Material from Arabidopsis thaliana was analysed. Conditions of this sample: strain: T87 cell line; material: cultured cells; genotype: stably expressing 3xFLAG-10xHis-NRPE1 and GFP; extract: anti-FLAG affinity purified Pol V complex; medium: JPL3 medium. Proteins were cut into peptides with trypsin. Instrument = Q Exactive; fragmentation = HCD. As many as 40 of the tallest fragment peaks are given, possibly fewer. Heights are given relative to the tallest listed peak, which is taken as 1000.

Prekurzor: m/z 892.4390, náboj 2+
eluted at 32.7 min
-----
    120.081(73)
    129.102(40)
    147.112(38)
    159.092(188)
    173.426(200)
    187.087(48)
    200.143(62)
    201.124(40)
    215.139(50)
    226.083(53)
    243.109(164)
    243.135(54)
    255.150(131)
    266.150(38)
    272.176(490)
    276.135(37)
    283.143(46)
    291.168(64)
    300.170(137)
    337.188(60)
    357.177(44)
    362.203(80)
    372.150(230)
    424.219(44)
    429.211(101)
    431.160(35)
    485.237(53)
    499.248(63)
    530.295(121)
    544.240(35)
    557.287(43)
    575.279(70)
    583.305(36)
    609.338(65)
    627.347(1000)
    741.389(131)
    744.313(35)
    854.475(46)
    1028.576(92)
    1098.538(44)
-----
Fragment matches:
147.112  y1
291.168  y3
362.203  y4
530.295  y6
627.347  y7
741.389  y8
854.475  y9
1098.538  y11
300.170  b2
429.211  b3
129.102  y1-H2O
609.338  y7-H2O
272.176  a2
215.139  internal-IE-CO
243.135  internal-IE
266.150  internal-PPA
337.188  internal-PPAA
357.177  internal-ELN
424.219  internal-PPAAS
431.160  internal-WDE
544.240  internal-WDEL
159.092  W immonium
Candidate sequences:
1) WIEAWDELNPPAASGK	0.99
Error: +3.2 ppm; Protein: UDP-arabinopyranose mutase 2 (RGP2, Q9LFW1); Measured neutral mass: 1782.863 Da; Termini: one end was not made by the enzyme; Order not fixed by the main ion series: W1-I2, A4-W5, D6-E7, P11-A12, S14-G15